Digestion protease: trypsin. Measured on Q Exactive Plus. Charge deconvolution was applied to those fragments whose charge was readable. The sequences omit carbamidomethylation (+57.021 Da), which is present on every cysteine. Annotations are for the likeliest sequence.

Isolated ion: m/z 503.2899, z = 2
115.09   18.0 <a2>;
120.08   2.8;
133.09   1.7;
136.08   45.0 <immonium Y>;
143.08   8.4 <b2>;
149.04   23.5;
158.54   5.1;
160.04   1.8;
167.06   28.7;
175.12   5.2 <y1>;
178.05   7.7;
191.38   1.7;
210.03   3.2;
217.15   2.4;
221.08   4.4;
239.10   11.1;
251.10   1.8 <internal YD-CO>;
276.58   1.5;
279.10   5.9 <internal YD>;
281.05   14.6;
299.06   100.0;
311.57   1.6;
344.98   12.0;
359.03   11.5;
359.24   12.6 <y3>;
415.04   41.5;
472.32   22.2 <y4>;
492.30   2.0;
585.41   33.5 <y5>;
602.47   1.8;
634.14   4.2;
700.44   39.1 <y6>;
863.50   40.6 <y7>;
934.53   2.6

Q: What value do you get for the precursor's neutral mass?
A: A neutral mass of 1004.565 Da follows from (m/z − 1.00728) × 2.

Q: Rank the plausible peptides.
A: AAYDLLALR, probability 99%

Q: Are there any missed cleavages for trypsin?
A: Count: 0.

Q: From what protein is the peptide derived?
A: Poly(A) polymerase I (pcnB, P0ABF3), residues 399 to 407.